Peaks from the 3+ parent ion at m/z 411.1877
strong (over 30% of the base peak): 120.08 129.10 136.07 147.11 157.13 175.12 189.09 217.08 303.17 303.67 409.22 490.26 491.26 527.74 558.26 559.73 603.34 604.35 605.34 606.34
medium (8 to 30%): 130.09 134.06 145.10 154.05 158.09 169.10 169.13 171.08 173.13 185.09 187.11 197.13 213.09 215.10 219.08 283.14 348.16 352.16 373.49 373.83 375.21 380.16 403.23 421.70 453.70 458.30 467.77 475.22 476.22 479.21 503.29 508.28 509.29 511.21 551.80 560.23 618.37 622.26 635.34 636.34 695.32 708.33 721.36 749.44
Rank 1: IPDFHM(+15.99)GNER
Confidence: 90%
Modified residues: oxidation on M6
Precursor mass error: -3.2 ppm
Bond coverage: 7 of 9
Peak identities:
m/z 175.12: y(1)+
m/z 475.22: y(4)+
m/z 622.26: y(5)+
m/z 380.16: y(6)++
m/z 453.70: y(7)++
m/z 511.21: y(8)++
m/z 559.73: y(9)++
m/z 373.49: y(9)+++
m/z 158.09: y(1)-NH3+
m/z 558.26: y(5)-CH4SO+
m/z 348.16: y(6)-CH4SO++
m/z 421.70: y(7)-CH4SO++
m/z 479.21: y(8)-CH4SO++
m/z 527.74: y(9)-CH4SO++
m/z 120.08: immonium F
m/z 373.83: y(9)+++ 13C

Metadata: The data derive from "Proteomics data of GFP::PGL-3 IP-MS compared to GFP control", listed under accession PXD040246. The sample material stems from Caenorhabditis elegans. Sample details: material: embryos; treatment: heat stress (26 °C); extract: GFP-Trap immunoprecipitation. The peptides come from proteins digested with trypsin. For these measurements the instrument was Orbitrap Exploris 480 and fragmentation was done by HCD.